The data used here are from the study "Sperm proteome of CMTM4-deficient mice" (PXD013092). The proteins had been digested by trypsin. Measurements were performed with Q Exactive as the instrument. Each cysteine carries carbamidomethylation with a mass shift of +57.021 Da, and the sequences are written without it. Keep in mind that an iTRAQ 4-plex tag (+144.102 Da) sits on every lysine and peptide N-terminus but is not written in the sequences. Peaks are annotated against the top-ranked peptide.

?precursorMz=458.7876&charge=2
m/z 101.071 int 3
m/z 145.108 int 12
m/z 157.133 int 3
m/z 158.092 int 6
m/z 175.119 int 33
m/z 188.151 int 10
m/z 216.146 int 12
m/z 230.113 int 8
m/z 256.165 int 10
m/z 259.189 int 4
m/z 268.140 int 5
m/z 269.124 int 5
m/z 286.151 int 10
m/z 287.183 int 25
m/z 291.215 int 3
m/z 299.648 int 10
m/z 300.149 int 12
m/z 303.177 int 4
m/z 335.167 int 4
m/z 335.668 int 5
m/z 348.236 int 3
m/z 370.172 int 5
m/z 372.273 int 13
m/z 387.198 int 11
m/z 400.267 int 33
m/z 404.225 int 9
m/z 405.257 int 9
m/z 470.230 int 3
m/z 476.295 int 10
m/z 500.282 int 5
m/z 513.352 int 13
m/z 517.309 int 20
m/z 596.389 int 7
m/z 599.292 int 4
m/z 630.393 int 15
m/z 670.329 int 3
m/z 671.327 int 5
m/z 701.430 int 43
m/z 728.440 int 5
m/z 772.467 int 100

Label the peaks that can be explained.
175.119 y1 +R; 303.177 y2 +Q; 404.225 y3 +T; 517.309 y4 +L; 630.393 y5 +I; 701.430 y6 +A; 216.146 b1 +A; 287.183 b2 +A; 400.267 b3 +I; 513.352 b4 +L; 158.092 y1-NH3; 286.151 y2-NH3; 387.198 y3-NH3; 500.282 y4-NH3; 596.389 b5-H2O; 188.151 a1; 259.189 a2; 372.273 a3; 230.113 int(TQ); 101.071 immonium Q; 145.108 tag ion

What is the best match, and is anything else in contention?
1) AAILTQR - probable, 85%
2) AALITQR - unlikely, 15%

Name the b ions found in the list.
b1, b2, b3 and b4.